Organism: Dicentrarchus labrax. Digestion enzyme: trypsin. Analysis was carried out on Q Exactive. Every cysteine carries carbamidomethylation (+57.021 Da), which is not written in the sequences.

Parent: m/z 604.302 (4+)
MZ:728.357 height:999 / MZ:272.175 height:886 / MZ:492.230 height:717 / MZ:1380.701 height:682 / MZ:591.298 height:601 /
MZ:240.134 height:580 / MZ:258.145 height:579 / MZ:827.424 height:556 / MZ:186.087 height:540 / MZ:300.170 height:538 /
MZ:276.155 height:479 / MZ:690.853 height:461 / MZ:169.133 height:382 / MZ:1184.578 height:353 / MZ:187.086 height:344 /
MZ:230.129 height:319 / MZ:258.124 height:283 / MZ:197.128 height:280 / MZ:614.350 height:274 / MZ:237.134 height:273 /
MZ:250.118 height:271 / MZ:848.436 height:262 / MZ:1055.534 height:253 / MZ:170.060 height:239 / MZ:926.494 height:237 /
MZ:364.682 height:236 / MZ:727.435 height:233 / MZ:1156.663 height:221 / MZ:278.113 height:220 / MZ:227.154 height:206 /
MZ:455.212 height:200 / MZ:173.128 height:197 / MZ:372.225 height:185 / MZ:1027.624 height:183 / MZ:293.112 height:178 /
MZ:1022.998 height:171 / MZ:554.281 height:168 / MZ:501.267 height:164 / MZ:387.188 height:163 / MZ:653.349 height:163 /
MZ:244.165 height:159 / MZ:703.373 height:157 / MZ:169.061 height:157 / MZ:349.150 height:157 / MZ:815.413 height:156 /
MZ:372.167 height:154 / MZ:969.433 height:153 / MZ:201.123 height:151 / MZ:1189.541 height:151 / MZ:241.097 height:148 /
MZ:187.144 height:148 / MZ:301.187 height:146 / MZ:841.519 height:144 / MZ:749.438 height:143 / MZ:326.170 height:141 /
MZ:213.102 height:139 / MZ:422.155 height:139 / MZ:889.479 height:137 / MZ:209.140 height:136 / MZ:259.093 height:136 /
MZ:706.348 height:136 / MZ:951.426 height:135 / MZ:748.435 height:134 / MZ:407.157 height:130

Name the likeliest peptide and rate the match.
IWANYEEKPVEEVVHVSEEK, 0.99

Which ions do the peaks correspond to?
int PV-28 (169.133), int AN (186.087), int PV (197.128), int VH-28 (209.140), int WA-28 (230.129), int VH (237.134), int NY-28 (250.118), int WA (258.124), y2-18 (258.145), int EE (259.093), a2 (272.175), y2 (276.155), int NY (278.113), int YE (293.112), b2 (300.170), int PVE (326.170), int ANY (349.150), y6^2 (364.682), int WAN (372.167), y3-18 (387.188), int NYE (407.157), int YEE (422.155), int PVEE (455.212), y4 (492.230), int PVEEV (554.281), y5 (591.298), int PVEEVV (653.349), y12^2 (690.853), y6 (728.357), y7 (827.424), y8 (926.494), y9 (1055.534), y10 (1184.578), y12 (1380.701)

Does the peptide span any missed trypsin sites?
No missed sites.

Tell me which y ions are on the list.
y2, y4, y5, y6, y7, y8, y9, y10 and y12.

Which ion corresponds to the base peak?
Peak m/z 728.357 -> y6: the last 6 residues (HVSEEK), charge 1+.